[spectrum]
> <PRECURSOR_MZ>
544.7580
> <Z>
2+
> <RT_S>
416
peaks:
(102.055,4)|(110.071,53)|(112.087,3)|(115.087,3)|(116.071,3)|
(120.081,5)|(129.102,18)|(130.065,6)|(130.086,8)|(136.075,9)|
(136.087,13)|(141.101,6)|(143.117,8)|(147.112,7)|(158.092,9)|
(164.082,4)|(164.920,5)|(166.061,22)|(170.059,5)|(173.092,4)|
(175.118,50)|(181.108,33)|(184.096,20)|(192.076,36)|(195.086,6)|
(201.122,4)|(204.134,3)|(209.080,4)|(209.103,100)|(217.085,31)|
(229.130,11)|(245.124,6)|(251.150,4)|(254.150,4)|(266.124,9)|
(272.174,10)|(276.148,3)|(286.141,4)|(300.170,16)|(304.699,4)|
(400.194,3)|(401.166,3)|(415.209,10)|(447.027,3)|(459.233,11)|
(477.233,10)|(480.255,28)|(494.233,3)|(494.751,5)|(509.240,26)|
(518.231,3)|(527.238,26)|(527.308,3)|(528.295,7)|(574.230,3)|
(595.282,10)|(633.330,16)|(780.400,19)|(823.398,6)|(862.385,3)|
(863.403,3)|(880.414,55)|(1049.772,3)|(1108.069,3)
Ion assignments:
- y1 +R, 175.118
- y4 +FAS, 480.255
- y5 +D, 595.282
- y6 +K[Succinyl], 823.398
- y7 +G, 880.414
- y8(2+) +H, 509.240
- b2 +AH, 209.103
- b3 +G, 266.124
- b4 +K[Succinyl], 494.233
- y1-NH3, 158.092
- y2-NH3, 245.124
- a2, 181.108
- internal HG, 195.086
- internal GK[Succinyl], 286.141
- internal GK[Succinyl]D, 401.166
- imm(H), 110.071
- imm(R-NH3), 112.087
- imm(F), 120.081
Candidates:
  AHGK[Succinyl]DFASR: fairly high, 90%
Precursor error: -3.0 ppm
Backbone bonds with an ion: 6 of 8
Protein match: Dihydrolipoyl dehydrogenase, mitochondrial (Dld, O08749)
Taxon: Mus musculus
Termini: one end was not made by the enzyme

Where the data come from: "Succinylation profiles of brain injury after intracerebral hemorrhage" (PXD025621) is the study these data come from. The sample comes from Mus musculus. The study asks how lysine succinylation of brain proteins changes after intracerebral hemorrhage in mice. Hemorrhage was induced by collagenase injection into the left striatum, with saline-injected sham controls. Brain tissue was taken 3 days later for label-free quantitative succinylproteomics, with three biological replicates per group. Experimental condition: strain: C57BL/6; material: brain tissue; treatment: sham (saline injection); time: 3 days after surgery; extract: succinyllysine-enriched peptides. Protein digestion was performed with trypsin. Spectra were acquired by HCD fragmentation; the instrument was Q Exactive HF.